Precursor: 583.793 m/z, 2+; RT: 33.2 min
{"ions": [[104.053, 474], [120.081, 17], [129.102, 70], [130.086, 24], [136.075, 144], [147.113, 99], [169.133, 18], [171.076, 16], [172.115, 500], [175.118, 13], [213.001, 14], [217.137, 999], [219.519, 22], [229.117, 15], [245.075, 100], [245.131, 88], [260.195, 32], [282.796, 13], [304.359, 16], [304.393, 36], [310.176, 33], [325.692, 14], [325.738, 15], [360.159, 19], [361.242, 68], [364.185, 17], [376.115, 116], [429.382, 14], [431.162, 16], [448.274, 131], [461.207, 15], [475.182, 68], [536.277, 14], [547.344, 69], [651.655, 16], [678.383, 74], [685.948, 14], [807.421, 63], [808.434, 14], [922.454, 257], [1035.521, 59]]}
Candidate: MIDEMVSTLK (confident, 99%)
PTMs: none; Chemical formula: C49H87N11O17S2; Bonds covered: 9 of 9; Precursor neutral mass: 1165.571 Da; Order not shown by the fragments: none
Peak identities: 217.14 (a2), 104.05 (immonium M), 922.45 (y8), 448.27 (y4), 376.12 (int DEM), 245.08 (int DE), 147.11 (y1), 245.13 (b2), 678.38 (y6), 129.10 (y1-18), 547.34 (y5), 475.18 (int DEMV), 361.24 (y3), 807.42 (y7), 1035.52 (y9), 260.20 (y2), 130.09 (y1-17), 360.16 (b3), 229.12 (int ID)

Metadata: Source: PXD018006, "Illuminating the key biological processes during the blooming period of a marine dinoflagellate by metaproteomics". The sample was sourced from Prorocentrum donghaiense. Conditions of this sample: material: cells (field phytoplankton); setting: coastal sea, dinoflagellate bloom area; extract: tryptic peptides, high-pH reversed-phase fraction. Enzymatic digestion was performed using trypsin. Instrument: Q Exactive HF, HCD.